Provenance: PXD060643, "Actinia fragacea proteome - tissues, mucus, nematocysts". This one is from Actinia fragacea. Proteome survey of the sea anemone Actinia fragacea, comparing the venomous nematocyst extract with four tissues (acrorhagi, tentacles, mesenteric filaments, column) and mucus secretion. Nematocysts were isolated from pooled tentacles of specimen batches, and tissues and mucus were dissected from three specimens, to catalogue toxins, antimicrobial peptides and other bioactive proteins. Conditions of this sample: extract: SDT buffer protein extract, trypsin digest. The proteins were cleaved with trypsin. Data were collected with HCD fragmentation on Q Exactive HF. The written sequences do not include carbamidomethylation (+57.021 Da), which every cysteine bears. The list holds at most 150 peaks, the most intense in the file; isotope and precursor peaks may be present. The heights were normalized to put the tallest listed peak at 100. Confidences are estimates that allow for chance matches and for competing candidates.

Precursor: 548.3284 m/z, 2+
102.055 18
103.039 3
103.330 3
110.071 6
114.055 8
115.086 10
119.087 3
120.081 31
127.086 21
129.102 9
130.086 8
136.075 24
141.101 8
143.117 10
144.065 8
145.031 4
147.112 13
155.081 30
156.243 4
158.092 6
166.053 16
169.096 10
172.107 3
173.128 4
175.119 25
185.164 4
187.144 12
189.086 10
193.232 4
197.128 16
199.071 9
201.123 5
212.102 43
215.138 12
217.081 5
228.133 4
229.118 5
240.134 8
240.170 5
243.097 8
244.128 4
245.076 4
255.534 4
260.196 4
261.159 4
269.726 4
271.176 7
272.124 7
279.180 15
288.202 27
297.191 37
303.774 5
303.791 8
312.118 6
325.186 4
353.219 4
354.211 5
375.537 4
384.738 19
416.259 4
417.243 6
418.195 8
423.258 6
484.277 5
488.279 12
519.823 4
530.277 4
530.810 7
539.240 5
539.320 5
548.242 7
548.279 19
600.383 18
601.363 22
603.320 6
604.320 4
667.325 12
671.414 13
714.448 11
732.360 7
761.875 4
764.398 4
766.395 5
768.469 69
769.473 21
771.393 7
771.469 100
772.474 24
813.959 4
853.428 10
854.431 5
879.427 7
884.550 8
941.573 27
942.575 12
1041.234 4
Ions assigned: 102.055 -> E immonium; 127.086 -> a2; 155.081 -> b2; 158.092 -> y1-NH3; 175.119 -> y1; 212.102 -> b3; 228.133 -> GIG internal; 271.176 -> y2-NH3; 288.202 -> y2; 297.191 -> a4; 325.186 -> b4; 417.243 -> y3; 488.279 -> y4; 539.320 -> parent-H2O²⁺; 601.363 -> y5; 714.448 -> y6; 771.469 -> y7; 772.474 -> y7 isotope; 884.550 -> y8; 941.573 -> y9; 942.575 -> y9 isotope
First choice: GPGIGLIAEIR, probability 99%
Mods: none; Monoisotopic mass: 1094.6448 Da; Error: -2.3 ppm; Share of listed intensity explained: 41%; Bonds covered: 9 of 10; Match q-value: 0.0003; Stretches of unproven order: G1-P2